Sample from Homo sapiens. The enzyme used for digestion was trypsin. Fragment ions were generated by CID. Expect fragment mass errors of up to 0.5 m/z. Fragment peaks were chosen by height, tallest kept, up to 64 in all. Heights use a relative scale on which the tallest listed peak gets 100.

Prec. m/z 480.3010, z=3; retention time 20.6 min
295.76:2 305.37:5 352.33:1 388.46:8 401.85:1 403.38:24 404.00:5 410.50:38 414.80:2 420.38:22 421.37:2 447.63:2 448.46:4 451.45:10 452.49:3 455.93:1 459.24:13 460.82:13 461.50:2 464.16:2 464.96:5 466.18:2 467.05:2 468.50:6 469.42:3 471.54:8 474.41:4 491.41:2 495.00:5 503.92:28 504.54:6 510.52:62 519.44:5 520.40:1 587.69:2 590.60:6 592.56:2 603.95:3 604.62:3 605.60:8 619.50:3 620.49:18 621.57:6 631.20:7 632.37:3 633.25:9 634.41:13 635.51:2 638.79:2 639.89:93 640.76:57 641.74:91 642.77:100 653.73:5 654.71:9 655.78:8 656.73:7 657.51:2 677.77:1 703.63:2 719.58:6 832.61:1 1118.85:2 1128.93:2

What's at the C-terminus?
Lysine, written K.

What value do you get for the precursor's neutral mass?
Subtract 1.00728 from the m/z and multiply the result by 3: 1437.881 Da.

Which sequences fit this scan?
[TMTpro]-DAEVLRK[TMTpro]
How sure: confident
Runners-up: nothing close

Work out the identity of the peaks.
- y4^2, 410.50
- b1, 420.38
- b1 iso1, 421.37
- y1, 451.45
- y1 iso1, 452.49
- b6^2, 495.00
- y6^2, 510.52
- y2-NH3, 590.60
- b3, 620.49
- b3 iso1, 621.57
- y3-NH3, 703.63
- b4, 719.58
- b5, 832.61

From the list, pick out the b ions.
b1, b3, b4, b5 and b6.

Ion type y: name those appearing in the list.
y1, y4 and y6.

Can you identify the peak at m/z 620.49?
The signal at m/z 620.49 corresponds to b3, namely the first 3 residues (DAE), charge 1+.

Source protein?
Annexin A11 (ANXA11, P50995), residues 205 to 211.